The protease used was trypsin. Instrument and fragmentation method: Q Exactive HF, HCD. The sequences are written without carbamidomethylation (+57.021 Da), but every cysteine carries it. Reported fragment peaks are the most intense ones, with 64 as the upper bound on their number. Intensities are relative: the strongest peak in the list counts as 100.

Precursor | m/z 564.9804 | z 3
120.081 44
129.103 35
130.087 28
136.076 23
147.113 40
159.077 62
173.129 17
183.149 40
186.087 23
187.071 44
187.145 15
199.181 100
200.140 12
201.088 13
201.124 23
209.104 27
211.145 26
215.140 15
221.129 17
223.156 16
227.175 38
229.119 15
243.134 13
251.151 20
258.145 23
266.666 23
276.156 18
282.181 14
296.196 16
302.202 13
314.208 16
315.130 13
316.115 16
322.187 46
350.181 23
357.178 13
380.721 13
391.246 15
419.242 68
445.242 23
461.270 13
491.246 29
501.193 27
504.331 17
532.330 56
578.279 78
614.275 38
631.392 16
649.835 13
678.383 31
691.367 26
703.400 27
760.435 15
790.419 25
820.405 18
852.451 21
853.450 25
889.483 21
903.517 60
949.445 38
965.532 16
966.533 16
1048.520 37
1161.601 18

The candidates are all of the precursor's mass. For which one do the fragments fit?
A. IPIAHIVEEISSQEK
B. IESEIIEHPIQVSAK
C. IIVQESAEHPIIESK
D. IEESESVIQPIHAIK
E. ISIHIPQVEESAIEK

Chosen: A (IPIAHIVEEISSQEK). How many b and y ions does each candidate match? 14 for A, 5 for B, 3 for C, 3 for D and 5 for E.

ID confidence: very strong
Annotated peaks: 147.113 y1 | 276.156 y2 | 491.246 y4 | 578.279 y5 | 691.367 y6 | 820.405 y7 | 949.445 y8 | 1048.520 y9 | 1161.601 y10 | 649.835 y11²⁺ | 790.419 y14²⁺ | 211.145 b2 | 532.330 b5 | 266.666 b5²⁺ | 129.103 y1-H2O | 130.087 y1-NH3 | 258.145 y2-H2O | 183.149 a2 | 504.331 a5 | 282.181 int PIA | 322.187 int IAH | 419.242 int PIAH | 631.392 int PIAHIV